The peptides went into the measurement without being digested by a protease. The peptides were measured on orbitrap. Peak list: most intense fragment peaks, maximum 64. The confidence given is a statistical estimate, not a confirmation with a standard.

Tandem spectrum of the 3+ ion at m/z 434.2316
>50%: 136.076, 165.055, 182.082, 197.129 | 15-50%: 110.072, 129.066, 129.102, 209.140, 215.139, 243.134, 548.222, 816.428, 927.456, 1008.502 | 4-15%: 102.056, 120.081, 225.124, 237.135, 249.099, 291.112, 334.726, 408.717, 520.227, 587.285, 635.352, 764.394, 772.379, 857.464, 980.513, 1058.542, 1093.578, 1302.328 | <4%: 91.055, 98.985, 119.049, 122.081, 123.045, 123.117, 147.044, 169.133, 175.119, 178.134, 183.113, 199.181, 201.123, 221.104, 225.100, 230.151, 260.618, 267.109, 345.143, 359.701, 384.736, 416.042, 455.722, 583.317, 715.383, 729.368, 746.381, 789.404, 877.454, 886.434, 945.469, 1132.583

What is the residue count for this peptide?
Length: 10 residues.

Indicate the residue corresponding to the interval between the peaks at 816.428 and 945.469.
The difference is 129.041, which corresponds to glutamate (E), residue mass 129.043.

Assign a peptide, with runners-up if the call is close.
EIIETKKNYY (prob. 0.99)

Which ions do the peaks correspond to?
136.076 imm Y | 182.082 y1 | 215.139 a2 | 927.456 y7-18 | 816.428 y6 | 243.134 b2 | 1058.542 y8 | 102.056 a1 | 408.717 y6(2+) | 587.285 y4 | 225.124 b2-18 | 945.469 y7 | 715.383 y5 | 345.143 y2

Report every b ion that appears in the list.
b2.

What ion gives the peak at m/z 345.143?
The annotation at m/z 345.143 is y2, which stands for the last 2 residues (YY), charge 1+.

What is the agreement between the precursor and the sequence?
A theoretical m/z of 434.2310 puts the error at +1.5 ppm.